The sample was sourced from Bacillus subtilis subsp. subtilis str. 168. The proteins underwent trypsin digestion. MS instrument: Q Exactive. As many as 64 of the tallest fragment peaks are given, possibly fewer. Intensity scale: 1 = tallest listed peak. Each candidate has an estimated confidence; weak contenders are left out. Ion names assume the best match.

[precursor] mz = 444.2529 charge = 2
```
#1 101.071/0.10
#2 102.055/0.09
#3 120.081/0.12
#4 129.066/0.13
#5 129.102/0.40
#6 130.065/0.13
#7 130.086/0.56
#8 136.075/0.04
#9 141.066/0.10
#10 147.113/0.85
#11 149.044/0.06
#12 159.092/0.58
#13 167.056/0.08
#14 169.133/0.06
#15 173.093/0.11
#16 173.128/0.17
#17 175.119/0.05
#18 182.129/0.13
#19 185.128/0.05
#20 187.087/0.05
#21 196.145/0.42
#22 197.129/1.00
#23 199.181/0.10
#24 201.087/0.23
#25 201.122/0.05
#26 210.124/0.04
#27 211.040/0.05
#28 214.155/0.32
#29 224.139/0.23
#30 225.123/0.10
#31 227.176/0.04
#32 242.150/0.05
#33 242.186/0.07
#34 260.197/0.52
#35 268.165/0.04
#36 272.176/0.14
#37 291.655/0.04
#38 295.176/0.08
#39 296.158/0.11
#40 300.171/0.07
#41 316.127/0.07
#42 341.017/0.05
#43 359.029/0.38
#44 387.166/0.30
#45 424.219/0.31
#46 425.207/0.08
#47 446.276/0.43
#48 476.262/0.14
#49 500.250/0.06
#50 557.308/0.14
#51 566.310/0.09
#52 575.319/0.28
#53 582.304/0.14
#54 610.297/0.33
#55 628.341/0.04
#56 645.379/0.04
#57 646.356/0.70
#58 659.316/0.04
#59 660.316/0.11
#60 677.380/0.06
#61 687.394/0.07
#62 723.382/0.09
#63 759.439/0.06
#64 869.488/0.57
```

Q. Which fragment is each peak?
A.
a1 101.071
immonium E 102.055
y1-H2O 129.102
y1-NH3 130.086
y1 147.113
immonium W 159.092
AE-CO internal 173.093
LA internal 185.128
AE internal 201.087
a2 214.155
b2-H2O 224.139
b2-NH3 225.123
b2 242.150
y2-H2O 242.186
y2 260.197
WL-CO internal 272.176
b3-H2O 295.176
b3-NH3 296.158
WL internal 300.171
EW internal 316.127
AEW internal 387.166
b4-H2O 424.219
b4-NH3 425.207
y3 446.276
LAEW internal 500.250
y4-H2O 557.308
y4 575.319
b5-H2O 610.297
y5-H2O 628.341
y5 646.356
b6-H2O 723.382
y6 759.439

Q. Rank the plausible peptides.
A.
1. QLAEWLK (very high, 99%)

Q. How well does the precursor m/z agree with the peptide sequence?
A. Theoretical m/z = 444.2529, thus error = 0.0 ppm.

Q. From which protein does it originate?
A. Putative NADP-dependent oxidoreductase YfmJ (yfmJ, O34812), residues 292 to 298.